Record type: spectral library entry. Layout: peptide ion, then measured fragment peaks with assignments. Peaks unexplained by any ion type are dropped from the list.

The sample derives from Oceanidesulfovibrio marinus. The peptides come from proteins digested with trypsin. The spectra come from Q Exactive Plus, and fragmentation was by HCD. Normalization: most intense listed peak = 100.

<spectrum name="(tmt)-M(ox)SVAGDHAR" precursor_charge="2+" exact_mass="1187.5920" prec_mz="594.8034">
<mz>562.804 383.214 742.392 175.119 806.390 230.170 586.294 110.071 585.801 812.401 725.369 246.155 377.205 366.188 626.303 400.238 795.370</mz>
<intensity>100 27 12 11 5 4 3 2 2 2 2 2 1 1 1 1 1</intensity>
<ion>"parent-CH4SO(2+)" "y3" "b6-CH4SO" "y1" "b6" "cleaved tag" "parent-NH3(2+)" "immonium H" "parent-H2O(2+)" "y8" "y7" "y2" "b1" "y3-NH3" "y6" "b2-CH4SO" "y8-NH3"</ion>
</spectrum>
ID confidence: firm

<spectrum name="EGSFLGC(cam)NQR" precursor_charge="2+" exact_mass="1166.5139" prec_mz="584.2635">
<mz>634.272 120.081 747.356 175.119 256.092 207.113 577.250 403.160 169.060 274.103 894.425 187.071 617.244 233.164 417.219 235.107 158.092 274.118 374.182 981.456 303.177 102.055 112.087 261.159 400.192 292.129 286.151 243.108 159.076 101.071 730.328 157.108</mz>
<intensity>100 56 37 27 14 12 11 10 8 8 7 7 6 6 6 5 4 4 4 4 3 3 3 2 2 2 2 2 2 2 2 2</intensity>
<ion>"y5" "immonium F" "y6" "y1" "b3-H2O" "int(SF-CO)" "y4" "b4-H2O" "b2-H2O" "b3" "y7" "b2" "y5-NH3" "int(FL-CO)" "y3" "int(SF)" "y1-NH3" "int(GSF-H2O)" "y6(2+)" "y8" "y2" "a1" "immonium R-NH3" "int(FL)" "y3-NH3" "int(GSF)" "y2-NH3" "int(NQ)" "a2" "immonium Q" "y6-NH3" "y1-H2O"</ion>
</spectrum>
ID confidence: firm